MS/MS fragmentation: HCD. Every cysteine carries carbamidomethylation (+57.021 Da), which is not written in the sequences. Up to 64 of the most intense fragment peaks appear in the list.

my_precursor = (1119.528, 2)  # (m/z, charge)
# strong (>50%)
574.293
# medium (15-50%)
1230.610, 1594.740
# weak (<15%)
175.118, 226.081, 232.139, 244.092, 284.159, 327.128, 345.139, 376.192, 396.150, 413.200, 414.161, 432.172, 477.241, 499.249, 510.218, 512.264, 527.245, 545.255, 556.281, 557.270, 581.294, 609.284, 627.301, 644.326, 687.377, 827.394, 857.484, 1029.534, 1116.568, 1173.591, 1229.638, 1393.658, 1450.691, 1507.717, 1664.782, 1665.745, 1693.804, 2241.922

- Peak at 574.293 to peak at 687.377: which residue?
  Observed 113.084, residue mass 113.084, matched to leucine or isoleucine (L/I).

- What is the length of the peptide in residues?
  24 residues long.

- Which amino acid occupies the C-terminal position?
  Arginine, written R.

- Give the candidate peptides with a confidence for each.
  NETSIVSGGYGGSGDGLIPTGSGR
Confidence: 0.99

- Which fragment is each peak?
  y6 (574.293), y18 (1594.740), y14 (1230.610), y9 (857.484), b4-H2O (414.161), y7 (687.377), y17 (1507.717), b5-H2O (527.245), b2 (244.092), y19 (1693.804), y4 (376.192), y13 (1173.591), y16 (1450.691), b4 (432.172), b6 (644.326), b3 (345.139), y11 (1029.534), b5 (545.255), b3-H2O (327.128), y15 (1393.658), y12 (1116.568), y6-H2O (556.281), y6-NH3 (557.270), y2 (232.139), b2-H2O (226.081), y1 (175.118), y5 (477.241), b6-NH3 (627.301), b9-H2O (827.394), b18 (1664.782)